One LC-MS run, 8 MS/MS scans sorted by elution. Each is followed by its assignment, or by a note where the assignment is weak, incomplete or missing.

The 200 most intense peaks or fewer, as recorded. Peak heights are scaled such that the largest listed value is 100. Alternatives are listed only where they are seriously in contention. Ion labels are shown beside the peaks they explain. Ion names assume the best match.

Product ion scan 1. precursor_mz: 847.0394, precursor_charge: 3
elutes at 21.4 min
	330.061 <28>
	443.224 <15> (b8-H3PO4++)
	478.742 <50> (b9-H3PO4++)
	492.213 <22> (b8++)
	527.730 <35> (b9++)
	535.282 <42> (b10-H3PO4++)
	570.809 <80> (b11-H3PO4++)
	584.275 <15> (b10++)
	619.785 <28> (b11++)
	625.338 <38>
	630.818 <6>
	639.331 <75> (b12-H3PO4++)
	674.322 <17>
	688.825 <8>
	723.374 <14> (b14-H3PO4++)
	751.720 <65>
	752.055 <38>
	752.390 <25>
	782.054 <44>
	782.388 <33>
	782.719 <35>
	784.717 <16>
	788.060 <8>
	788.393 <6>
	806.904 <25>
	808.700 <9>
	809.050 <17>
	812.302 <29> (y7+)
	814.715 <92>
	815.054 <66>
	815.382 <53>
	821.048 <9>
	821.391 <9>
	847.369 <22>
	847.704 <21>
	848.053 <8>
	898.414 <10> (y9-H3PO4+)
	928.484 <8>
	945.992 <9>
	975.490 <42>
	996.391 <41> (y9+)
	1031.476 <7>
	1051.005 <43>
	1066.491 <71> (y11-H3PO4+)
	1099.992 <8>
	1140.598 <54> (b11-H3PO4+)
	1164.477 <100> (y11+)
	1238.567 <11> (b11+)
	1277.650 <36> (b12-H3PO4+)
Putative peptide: RHSAS(ph)NLHALAHPAPSPGSC(cam)S(ph)PK
Estimated probability: 0.35
Competing matches: RHS(ph)ASNLHALAHPAPSPGSC(cam)S(ph)PK - 0.30; RHSAS(ph)NLHALAHPAPSPGS(ph)C(cam)SPK - 0.10; RHS(ph)ASNLHALAHPAPSPGS(ph)C(cam)SPK - 0.10
Same sequence; the site is what is uncertain.

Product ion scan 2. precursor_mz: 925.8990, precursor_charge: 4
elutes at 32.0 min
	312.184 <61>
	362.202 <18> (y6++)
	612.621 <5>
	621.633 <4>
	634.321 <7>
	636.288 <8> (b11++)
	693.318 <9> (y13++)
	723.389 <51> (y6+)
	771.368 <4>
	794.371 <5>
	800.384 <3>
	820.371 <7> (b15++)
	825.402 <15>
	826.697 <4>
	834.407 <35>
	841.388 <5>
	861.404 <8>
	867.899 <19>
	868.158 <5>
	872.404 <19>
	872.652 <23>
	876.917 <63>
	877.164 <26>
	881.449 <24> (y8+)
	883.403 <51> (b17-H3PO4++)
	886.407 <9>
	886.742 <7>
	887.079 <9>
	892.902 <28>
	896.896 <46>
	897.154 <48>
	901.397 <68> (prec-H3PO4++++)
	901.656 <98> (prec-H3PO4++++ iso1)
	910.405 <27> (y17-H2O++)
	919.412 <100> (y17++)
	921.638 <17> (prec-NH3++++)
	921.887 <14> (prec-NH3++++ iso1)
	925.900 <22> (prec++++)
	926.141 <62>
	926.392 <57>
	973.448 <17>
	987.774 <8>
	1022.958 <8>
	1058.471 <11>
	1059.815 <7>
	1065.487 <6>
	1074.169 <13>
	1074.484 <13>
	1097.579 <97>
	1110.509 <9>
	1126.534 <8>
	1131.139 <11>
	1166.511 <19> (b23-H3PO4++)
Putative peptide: KS(ph)SFNVSDVARPEAAGS(ph)PPEEGGC(cam)TEGTPAKDHR
Estimated probability: 0.20
Competing matches: KSS(ph)FNVSDVARPEAAGS(ph)PPEEGGC(cam)TEGTPAKDHR - 0.20; KSSFNVS(ph)DVARPEAAGS(ph)PPEEGGC(cam)TEGTPAKDHR - 0.15; something unlisted - 0.45
Same sequence; the site is what is uncertain.

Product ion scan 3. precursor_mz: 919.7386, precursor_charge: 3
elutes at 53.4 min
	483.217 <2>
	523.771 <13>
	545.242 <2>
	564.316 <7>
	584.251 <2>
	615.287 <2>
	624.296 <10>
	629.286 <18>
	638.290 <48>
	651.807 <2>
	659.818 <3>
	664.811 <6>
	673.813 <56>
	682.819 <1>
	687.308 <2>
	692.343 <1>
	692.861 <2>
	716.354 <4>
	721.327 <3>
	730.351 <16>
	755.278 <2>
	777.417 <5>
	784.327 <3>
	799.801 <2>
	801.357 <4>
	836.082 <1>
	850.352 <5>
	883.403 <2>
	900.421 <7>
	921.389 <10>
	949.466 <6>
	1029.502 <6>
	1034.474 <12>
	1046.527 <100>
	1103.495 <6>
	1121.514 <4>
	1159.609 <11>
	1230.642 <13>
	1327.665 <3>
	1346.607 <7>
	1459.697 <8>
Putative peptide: no confident match

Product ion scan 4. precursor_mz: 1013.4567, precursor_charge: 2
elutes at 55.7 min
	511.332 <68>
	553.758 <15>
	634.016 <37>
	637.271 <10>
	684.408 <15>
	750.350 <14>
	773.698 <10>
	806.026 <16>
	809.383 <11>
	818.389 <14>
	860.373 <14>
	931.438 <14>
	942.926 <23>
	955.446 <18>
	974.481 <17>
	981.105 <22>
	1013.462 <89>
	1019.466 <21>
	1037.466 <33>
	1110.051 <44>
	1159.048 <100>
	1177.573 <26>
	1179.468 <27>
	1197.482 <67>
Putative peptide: unknown

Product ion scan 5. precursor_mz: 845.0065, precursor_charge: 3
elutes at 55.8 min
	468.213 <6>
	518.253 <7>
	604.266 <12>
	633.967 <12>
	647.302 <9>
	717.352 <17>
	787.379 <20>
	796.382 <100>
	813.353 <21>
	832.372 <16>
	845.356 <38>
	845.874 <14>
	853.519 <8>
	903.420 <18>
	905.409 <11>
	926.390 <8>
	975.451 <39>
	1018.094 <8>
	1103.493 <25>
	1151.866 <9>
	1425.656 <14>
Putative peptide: unknown

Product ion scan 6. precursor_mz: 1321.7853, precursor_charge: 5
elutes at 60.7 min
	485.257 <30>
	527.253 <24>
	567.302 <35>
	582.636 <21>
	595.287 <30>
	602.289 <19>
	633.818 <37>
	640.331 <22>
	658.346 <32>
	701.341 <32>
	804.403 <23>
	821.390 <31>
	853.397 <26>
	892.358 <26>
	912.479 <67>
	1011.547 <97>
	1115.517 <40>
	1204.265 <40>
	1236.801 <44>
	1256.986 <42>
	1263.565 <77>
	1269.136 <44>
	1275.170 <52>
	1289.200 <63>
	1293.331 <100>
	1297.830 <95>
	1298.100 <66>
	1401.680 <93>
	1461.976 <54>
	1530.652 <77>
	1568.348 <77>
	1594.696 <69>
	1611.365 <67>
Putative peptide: none found

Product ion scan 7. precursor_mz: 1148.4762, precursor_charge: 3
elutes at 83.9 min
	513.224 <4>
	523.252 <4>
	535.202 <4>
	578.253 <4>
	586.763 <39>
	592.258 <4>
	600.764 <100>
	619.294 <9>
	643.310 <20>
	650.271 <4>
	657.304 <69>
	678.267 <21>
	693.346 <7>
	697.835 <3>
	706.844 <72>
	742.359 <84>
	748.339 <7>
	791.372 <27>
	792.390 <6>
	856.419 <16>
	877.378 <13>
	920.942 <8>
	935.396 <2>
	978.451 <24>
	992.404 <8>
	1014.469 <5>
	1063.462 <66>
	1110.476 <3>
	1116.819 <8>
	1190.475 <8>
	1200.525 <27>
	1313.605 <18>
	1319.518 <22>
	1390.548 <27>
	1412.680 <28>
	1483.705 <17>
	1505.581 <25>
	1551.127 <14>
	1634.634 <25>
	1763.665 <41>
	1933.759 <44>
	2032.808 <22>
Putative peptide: unassigned

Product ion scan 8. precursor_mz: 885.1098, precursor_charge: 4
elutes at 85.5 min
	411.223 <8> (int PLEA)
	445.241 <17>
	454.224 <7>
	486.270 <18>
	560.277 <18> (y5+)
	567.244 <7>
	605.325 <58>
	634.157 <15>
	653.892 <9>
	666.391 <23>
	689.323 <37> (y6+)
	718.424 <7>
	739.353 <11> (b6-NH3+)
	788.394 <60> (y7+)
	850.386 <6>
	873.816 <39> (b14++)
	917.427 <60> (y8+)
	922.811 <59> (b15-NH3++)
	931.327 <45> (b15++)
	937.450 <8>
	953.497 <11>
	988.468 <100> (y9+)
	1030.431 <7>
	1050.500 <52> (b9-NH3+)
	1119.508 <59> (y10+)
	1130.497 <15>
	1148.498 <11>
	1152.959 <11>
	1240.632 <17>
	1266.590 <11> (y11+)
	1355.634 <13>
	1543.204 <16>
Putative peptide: QQFHSKPVDS(ph)DS(ph)DDDPLEAFMAEVEDQAAR
Estimated probability: 0.70
Competing matches: QQFHS(ph)KPVDS(ph)DSDDDPLEAFMAEVEDQAAR - 0.10; QQFHS(ph)KPVDSDS(ph)DDDPLEAFMAEVEDQAAR - 0.10
Same sequence; the site is what is uncertain.

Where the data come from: The sample was taken from Homo sapiens. Conditions of this sample: strain: MV4-11; material: acute myeloid leukaemia cell line cells; health: acute myeloid leukaemia; treatment: cytarabine; dose: 2 µM; time: 24 h; extract: phosphopeptide enrichment (TiO2). Proteolysis was carried out with trypsin. Instrument = Q Exactive.